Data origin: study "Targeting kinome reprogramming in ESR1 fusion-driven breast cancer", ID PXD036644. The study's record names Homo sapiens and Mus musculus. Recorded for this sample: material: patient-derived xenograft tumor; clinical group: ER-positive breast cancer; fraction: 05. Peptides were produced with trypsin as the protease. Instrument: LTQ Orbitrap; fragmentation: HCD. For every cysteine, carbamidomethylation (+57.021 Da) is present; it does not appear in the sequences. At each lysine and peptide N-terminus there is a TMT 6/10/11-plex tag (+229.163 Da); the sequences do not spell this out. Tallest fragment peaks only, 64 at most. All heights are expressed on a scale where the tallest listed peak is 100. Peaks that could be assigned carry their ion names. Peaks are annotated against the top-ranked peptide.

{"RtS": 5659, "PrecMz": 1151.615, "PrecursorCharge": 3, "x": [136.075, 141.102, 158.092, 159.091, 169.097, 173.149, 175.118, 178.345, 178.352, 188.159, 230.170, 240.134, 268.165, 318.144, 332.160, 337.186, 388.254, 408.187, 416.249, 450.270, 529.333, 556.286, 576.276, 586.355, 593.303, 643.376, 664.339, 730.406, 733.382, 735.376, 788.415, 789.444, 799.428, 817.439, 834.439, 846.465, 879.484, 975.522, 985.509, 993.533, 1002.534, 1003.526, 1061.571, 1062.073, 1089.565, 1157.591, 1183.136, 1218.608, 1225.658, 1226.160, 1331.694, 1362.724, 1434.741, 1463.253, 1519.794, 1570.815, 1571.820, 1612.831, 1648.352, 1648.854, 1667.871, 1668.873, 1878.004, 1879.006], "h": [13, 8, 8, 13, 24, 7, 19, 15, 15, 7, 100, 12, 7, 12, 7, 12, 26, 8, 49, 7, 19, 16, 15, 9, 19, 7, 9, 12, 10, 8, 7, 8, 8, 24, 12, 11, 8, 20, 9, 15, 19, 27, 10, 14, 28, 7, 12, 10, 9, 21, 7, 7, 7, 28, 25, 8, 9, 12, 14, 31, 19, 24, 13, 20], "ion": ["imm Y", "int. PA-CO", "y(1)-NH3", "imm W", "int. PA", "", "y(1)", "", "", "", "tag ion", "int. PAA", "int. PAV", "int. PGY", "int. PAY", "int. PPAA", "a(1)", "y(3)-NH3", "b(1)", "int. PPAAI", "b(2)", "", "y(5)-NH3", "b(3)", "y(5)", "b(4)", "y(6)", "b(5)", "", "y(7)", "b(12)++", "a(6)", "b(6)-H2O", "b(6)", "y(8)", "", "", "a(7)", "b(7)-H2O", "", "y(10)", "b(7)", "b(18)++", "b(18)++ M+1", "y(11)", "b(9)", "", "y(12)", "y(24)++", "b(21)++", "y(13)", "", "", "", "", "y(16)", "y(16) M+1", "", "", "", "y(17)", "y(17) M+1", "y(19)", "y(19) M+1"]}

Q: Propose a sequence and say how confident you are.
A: WLGGSSWPGYVRPLPPAAIESPAVAAPAYSR
ID confidence: confident
Runners-up: none

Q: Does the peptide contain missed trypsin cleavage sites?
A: No site was missed.

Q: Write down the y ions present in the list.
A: y1, y5, y6, y7, y8, y10, y11, y12, y13, y16, y17, y19 and y24.

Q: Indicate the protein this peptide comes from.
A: Heat shock protein beta-1 (HSPB1, P04792, Homo sapiens), residues 45 to 75.

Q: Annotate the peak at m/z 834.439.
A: The ion y(8) gives the peak at m/z 834.439; it corresponds to the last 8 residues (VAAPAYSR), charge 1+.